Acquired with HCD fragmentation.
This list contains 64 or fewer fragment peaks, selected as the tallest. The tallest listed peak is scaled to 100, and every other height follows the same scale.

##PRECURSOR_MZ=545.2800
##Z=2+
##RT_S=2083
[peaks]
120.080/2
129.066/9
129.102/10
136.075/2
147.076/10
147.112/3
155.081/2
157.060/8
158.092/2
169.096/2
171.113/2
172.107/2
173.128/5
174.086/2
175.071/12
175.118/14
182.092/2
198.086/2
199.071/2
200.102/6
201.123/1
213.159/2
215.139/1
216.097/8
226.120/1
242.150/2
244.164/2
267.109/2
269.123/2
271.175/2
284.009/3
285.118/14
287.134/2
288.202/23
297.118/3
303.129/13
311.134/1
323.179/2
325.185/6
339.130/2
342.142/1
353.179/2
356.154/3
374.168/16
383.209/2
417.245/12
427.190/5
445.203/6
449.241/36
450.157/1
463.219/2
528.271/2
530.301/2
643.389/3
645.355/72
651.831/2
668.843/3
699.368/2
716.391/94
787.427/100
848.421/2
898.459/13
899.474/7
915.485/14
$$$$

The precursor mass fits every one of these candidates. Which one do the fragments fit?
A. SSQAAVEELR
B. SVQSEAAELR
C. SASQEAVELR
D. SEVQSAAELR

Answer A: SSQAAVEELR. For the b and y ions, the match counts are 12 for A, 3 for B, 5 for C and 3 for D.

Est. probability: 0.99
Peak annotations: 175.118 y1, 288.202 y2, 417.245 y3, 645.355 y5, 323.179 y5^2, 716.391 y6, 787.427 y7, 915.485 y8, 175.071 b2, 303.129 b3, 374.168 b4, 445.203 b5, 158.092 y1-NH3, 271.175 y2-NH3, 528.271 y4-H2O, 699.368 y6-NH3, 898.459 y8-NH3, 449.241 y8-H2O^2, 157.060 b2-H2O, 285.118 b3-H2O, 356.154 b4-H2O, 427.190 b5-H2O, 147.076 a2, 171.113 int AV, 172.107 int QA-CO, 198.086 int SQ-H2O, 200.102 int QA, 216.097 int SQ, 242.150 int AAV, 269.123 int SQA-H2O, 287.134 int SQA